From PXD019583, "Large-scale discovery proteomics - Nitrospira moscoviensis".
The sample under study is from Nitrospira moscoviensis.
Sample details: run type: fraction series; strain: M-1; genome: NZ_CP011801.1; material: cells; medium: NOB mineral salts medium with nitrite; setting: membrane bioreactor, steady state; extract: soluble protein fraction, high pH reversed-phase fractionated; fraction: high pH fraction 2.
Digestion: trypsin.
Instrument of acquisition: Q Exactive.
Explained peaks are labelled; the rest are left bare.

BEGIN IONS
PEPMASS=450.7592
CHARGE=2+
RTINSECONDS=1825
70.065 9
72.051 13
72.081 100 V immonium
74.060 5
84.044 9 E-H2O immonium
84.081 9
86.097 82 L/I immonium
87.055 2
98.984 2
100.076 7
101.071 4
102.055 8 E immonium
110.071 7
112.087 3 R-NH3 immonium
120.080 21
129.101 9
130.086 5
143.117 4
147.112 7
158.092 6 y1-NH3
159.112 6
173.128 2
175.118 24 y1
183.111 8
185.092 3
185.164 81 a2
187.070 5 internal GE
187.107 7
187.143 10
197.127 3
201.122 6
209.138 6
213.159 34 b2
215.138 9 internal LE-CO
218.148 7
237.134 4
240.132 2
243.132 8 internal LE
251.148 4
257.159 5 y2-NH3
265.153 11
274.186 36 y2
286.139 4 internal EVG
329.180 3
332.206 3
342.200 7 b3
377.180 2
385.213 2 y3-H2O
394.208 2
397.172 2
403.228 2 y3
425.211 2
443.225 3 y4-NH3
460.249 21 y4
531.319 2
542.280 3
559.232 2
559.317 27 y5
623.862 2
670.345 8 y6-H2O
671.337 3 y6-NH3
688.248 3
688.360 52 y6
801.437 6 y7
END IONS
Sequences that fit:
1. VLEVGEVR: near certain, 99%
Mods: none
Chemical formula: C39H69N11O13
Monoisotopic mass: 899.5076 Da
Error: -4.2 ppm
Share of listed intensity explained: 72%
Bond coverage: 7 of 7
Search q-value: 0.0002
Source protein: Sigma54 dependent transcriptional regulator (NITMOv2_4539, A0A0K2GIZ2)
Location: 269-276
Taxon: Nitrospira moscoviensis
Order not fixed by the main ion series: none